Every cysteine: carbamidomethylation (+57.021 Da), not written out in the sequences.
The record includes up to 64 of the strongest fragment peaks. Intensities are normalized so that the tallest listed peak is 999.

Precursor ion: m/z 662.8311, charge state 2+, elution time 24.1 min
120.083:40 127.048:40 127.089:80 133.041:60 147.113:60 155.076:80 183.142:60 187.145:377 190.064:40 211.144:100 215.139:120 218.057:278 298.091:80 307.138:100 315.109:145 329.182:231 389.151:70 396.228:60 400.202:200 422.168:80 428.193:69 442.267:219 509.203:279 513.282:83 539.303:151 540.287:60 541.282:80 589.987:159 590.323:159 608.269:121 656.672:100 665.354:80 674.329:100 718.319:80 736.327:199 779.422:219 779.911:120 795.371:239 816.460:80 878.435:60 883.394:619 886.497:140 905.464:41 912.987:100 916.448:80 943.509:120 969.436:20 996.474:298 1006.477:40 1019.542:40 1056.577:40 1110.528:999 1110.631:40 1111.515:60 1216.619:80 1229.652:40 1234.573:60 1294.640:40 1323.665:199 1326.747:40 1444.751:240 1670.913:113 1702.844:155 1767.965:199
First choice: TINLFQVSDCK (high, 99%)
Mods: only the fixed ones
Monoisotopic mass: 1323.6493 Da
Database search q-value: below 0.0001
Measured neutral mass: 1323.648 Da
Labelled peaks:
- y9, 1110.528
- y7, 883.394
- a2, 187.145
- y8, 996.474
- y4, 509.203
- b3, 329.182
- b4, 442.267
- y6, 736.327
- y5, 608.269
- b2, 215.139
- y2, 307.138
- y3, 422.168
- y6-H2O, 718.319
- b7, 816.460
- C(cam) immonium, 133.041
- y1, 147.113
- F immonium, 120.083

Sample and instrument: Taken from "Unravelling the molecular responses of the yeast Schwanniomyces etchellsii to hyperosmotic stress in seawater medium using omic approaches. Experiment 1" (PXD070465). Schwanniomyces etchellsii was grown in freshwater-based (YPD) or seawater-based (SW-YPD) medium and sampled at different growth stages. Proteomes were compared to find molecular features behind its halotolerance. Sample conditions: organism: Schwanniomyces etchellsii; strain: CECT 11406; material: yeast cells. Enzyme used for proteolysis: trypsin. Source instrument: TripleTOF 6600+.